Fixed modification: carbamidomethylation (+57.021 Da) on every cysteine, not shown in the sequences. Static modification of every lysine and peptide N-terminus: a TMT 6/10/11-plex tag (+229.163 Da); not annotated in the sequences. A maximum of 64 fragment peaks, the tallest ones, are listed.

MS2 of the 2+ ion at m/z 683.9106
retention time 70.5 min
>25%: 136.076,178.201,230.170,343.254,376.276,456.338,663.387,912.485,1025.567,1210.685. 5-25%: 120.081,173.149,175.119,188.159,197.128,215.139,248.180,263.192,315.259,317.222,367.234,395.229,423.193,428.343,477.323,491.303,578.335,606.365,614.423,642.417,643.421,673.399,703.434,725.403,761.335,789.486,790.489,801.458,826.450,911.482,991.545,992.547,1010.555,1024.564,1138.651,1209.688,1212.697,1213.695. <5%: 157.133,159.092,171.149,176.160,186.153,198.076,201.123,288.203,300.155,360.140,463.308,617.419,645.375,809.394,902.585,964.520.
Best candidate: LIWFSDK
Estimated probability: 0.99
Competing matches: none in contention
Modified residues: only the fixed ones; Chemical formula: C61[13C]8H105N11[15N]2O15; Monoisotopic mass: 1365.8062 Da; Intensity explained: 44%; Bond coverage: 6 of 6; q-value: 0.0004; Source protein: Probable E3 ubiquitin-protein ligase HERC4 (Herc4, Q6PAV2); Position in protein: 781-787
Peaks accounted for:
m/z 376.276: y(1)
m/z 491.303: y(2)
m/z 578.335: y(3)
m/z 725.403: y(4)
m/z 911.482: y(5)
m/z 1024.564: y(6)
m/z 343.254: b(1)
m/z 456.338: b(2)
m/z 642.417: b(3)
m/z 789.486: b(4)
m/z 991.545: b(6)
m/z 315.259: a(1)
m/z 428.343: a(2)
m/z 614.423: a(3)
m/z 120.081: immonium F
m/z 159.092: immonium W
m/z 230.170: intact tag

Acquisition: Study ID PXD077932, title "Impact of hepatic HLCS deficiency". The sample analysed here came from Mus musculus. The sample: run type: fraction series; material: liver; genotype: Hlcs floxed; time: 24 h fasted; tmt mix: eGFP-injected control and iCre-injected Hlcs liver knockout; fraction: 24. Digestion: trypsin. Acquired on Orbitrap Fusion Lumos with HCD.